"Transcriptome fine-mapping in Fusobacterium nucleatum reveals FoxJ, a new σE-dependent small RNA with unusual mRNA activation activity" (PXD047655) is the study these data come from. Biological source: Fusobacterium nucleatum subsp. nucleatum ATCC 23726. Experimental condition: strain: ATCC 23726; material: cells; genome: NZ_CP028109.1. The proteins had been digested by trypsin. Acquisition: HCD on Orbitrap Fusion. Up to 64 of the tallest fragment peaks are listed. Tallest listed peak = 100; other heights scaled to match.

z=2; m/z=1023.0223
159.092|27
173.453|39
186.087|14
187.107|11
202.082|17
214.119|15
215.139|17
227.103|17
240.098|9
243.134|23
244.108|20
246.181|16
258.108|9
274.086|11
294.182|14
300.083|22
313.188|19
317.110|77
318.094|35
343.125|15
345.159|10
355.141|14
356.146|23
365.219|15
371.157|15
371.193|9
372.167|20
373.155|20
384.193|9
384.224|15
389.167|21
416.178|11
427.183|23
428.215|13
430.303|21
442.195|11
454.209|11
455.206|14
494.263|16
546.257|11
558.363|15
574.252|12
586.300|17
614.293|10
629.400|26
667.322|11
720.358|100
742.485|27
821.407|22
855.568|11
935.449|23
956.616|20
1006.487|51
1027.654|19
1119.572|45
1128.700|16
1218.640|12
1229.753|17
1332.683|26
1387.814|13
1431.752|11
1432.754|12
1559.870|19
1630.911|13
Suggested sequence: LEQGWVNVIANTPEEAFK
Confidence: 0.99
Formula: C93H141N23O29 | Precursor mass error: +1.7 ppm | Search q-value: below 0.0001 | Protein match: Urocanate hydratase (hutU, D5RDU2) | Position in protein: 289-306 | Precursor neutral mass: 2044.030 Da | Residues the ladder does not order: L1-E2, P13-E14, F17-K18
Explained peaks:
159.092 → immonium W
215.139 → a2+
243.134 → b2+
294.182 → y2+
313.188 → int. VNV
356.146 → int. PEE
365.219 → y3+
371.193 → b3+
372.167 → int. QGW
427.183 → int. PEEA
428.215 → b4+
442.195 → int. NTPE
494.263 → y4+
574.252 → int. PEEAF
586.300 → a5+
614.293 → b5+
720.358 → y6+
821.407 → y7+
935.449 → y8+
1006.487 → y9+
1119.572 → y10+
1218.640 → y11+
1332.683 → y12+
1431.752 → y13+
1432.754 → y13+ isotope
Looks chimeric with: SNDVAGDGTTTATILAQAIVK (2+, m/z 1023.54): b2+ 202.082, y2+ 246.181, b3+ 317.110, b4+ 416.178, y4+ 430.303, y5+ 558.363, y6+ 629.400, y7+ 742.485, y8+ 855.568, y9+ 956.616, y10+ 1027.654, y11+ 1128.700, y12+ 1229.753, y14+ 1387.814, y16+ 1559.870, y17+ 1630.911